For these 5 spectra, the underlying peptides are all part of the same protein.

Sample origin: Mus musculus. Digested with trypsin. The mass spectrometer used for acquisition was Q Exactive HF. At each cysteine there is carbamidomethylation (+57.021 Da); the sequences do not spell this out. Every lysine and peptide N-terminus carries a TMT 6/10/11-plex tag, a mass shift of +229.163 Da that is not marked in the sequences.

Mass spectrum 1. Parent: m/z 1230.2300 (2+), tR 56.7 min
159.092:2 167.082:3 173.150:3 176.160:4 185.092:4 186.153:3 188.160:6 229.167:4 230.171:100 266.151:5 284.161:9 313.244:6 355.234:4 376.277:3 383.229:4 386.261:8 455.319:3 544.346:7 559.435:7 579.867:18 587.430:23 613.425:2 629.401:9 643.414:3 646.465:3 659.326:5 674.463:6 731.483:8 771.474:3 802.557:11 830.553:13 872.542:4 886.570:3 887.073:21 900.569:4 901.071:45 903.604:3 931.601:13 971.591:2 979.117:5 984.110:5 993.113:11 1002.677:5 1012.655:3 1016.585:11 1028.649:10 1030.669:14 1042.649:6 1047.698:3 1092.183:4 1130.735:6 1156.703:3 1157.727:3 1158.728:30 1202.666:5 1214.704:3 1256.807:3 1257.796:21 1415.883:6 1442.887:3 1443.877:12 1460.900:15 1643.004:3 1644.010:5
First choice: KSGVTVQVWKPSVVEE
Estimated confidence: 99%
Competing matches: n/a
Annotation: W immonium 159.092, int. PS-H2O 167.082, int. PS 185.092, intact tag 230.171, int. PSV-H2O 266.151, int. PSV 284.161, int. PSVV 383.229, int. KP 455.319, int. WK 544.346, a1 559.435, b1 587.430, b8(2+) 629.401, int. VWK 643.414, a2 646.465, y6 659.326, b2 674.463, b3 731.483, int. QVWK 771.474, a4 802.557, b4 830.553, b10(2+) 901.071, a5 903.604, b5 931.601, b12-H2O(2+) 984.110, b12(2+) 993.113, a6 1002.677, b6-H2O 1012.655, y7 1016.585, b6 1030.669, b13(2+) 1042.649, b14(2+) 1092.183, a7 1130.735, b15(2+) 1156.703, b7 1158.728, y8 1202.666, b8 1257.796, a9 1415.883, b9 1443.877

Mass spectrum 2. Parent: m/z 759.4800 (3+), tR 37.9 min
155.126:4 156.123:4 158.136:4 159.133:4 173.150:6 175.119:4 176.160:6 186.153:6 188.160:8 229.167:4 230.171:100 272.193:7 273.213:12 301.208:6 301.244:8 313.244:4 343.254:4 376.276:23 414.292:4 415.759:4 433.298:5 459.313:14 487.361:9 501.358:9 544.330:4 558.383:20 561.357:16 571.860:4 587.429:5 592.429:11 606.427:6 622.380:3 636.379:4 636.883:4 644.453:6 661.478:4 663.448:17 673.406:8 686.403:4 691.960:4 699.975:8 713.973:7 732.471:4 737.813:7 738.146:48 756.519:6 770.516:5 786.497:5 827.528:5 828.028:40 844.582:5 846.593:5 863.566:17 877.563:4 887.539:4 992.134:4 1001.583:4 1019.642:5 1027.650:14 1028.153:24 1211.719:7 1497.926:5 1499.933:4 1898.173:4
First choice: GKKPLNTLDVM[Oxidation]K
Estimated confidence: 99%
Competing matches: n/a
Annotation: intact tag 230.171, y1 376.276, y2-CH4SO 459.313, b3(2+) 501.358, y3-CH4SO 558.383, b5(2+) 606.427, y3 622.380, b2 644.453, b6(2+) 663.448, y4-CH4SO 673.406, b7(2+) 713.973, precursor-CH4SO(3+) 738.146, b8(2+) 770.516, y5-CH4SO 786.497, b9(2+) 828.028, b10(2+) 877.563, y6-CH4SO 887.539, y7-CH4SO 1001.583, y9-CH4SO 1211.719

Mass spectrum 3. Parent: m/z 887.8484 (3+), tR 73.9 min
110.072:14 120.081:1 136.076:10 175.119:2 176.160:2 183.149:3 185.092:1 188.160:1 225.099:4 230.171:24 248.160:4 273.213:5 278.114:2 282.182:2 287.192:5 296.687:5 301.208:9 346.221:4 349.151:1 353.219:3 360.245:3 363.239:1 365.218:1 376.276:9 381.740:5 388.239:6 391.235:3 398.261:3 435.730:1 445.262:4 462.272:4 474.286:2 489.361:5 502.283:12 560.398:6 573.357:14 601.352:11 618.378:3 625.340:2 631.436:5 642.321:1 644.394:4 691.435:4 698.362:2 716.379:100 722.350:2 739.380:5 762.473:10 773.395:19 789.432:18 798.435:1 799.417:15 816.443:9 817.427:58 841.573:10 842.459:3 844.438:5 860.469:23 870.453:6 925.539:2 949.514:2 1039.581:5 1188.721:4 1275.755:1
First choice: APPPVAYNPIHSPSYPLAAIK
Estimated confidence: 99%
Competing matches: n/a
Annotation: H immonium 110.072, Y immonium 136.076, intact tag 230.171, a1 273.213, int. PLA 282.182, b1 301.208, int. AYN 349.151, int. PLAA 353.219, int. PPVA 365.218, y1 376.276, int. PPPV 391.235, b2 398.261, int. PPPVA 462.272, y2 489.361, y3 560.398, int. PPPVAY 625.340, y4 631.436, b5 691.435, b6 762.473, y6 841.573, b7 925.539, b8 1039.581, y9 1188.721, y10 1275.755

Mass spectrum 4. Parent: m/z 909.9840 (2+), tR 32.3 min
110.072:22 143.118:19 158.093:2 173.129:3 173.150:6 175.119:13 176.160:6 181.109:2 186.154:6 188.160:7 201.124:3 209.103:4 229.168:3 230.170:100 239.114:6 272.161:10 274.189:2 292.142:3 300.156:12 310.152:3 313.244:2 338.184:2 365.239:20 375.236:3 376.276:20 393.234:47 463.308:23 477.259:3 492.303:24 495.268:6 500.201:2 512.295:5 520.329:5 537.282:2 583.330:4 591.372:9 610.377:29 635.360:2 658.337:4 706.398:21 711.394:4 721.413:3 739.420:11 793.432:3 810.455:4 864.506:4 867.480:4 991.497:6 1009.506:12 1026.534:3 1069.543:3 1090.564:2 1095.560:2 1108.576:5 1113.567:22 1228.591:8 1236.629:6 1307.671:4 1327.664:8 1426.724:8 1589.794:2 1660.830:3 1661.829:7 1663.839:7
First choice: YVVDSDTVQAHTVR
Estimated confidence: 99%
Competing matches: n/a
Annotation: H immonium 110.072, y1-NH3 158.093, int. TV-CO 173.129, y1 175.119, int. AH-CO 181.109, int. TV 201.124, int. AH 209.103, intact tag 230.170, int. HT 239.114, y2 274.189, int. AHT-H2O 292.142, int. AHT 310.152, int. HTV 338.184, a1 365.239, y3 375.236, b1 393.234, b2 492.303, y4-NH3 495.268, y4 512.295, y5 583.330, b3 591.372, b4 706.398, y6 711.394, b5 793.432, y7 810.455, b7-H2O 991.497, b7 1009.506, y9 1026.534, b8-H2O 1090.564, y10-H2O 1095.560, b8 1108.576, y10 1113.567, y11 1228.591, b9 1236.629, b10 1307.671, y12 1327.664, y13 1426.724

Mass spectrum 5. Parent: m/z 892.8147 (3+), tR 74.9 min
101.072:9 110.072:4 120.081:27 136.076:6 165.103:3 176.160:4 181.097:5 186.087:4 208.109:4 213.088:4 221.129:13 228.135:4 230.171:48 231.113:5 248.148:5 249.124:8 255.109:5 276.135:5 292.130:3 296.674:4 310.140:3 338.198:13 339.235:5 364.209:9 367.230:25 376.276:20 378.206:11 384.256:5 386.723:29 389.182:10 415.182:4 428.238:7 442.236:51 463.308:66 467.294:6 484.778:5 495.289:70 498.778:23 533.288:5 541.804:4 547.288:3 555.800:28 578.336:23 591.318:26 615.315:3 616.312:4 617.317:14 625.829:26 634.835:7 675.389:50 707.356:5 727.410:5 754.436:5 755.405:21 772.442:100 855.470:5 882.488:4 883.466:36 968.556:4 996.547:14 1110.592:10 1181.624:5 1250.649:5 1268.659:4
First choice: HQPYQLNASLFTFQPPDSK
Estimated confidence: 99%
Competing matches: n/a
Annotation: Q immonium 101.072, H immonium 110.072, F immonium 120.081, Y immonium 136.076, int. NA 186.087, int. PD 213.088, int. FT-CO 221.129, int. LN 228.135, intact tag 230.171, int. FT-H2O 231.113, b2(2+) 248.148, int. FT 249.124, int. FQ 276.135, int. YQ 292.130, b3(2+) 296.674, int. PPD 310.140, y4(2+) 338.198, a1 339.235, b1 367.230, y1 376.276, b4(2+) 378.206, y5(2+) 386.723, int. QPY 389.182, b5(2+) 442.236, y2 463.308, a2 467.294, b2 495.289, b6(2+) 498.778, b7-NH3(2+) 547.288, b7(2+) 555.800, y3 578.336, b8(2+) 591.318, int. PYQLN 616.312, b9-H2O(2+) 625.829, b9(2+) 634.835, y4 675.389, a4 727.410, y5-H2O 754.436, b4 755.405, y5 772.442, a5 855.470, y6-H2O 882.488, b5 883.466, a6 968.556, b6 996.547, b7 1110.592, b8 1181.624, b9-H2O 1250.649, b9 1268.659

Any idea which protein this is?
Synaptopodin-2 (Synpo2, Q91YE8).

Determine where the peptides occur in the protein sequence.
YVVDSDTVQAHTVR (879-892), APPPVAYNPIHSPSYPLAAIK (912-932), GKKPLNTLDVMK (948-959), HQPYQLNASLFTFQPPDSK (960-978), KSGVTVQVWKPSVVEE (1072-1087).

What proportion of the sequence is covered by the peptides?
Covered residues: 82/1087 (8%).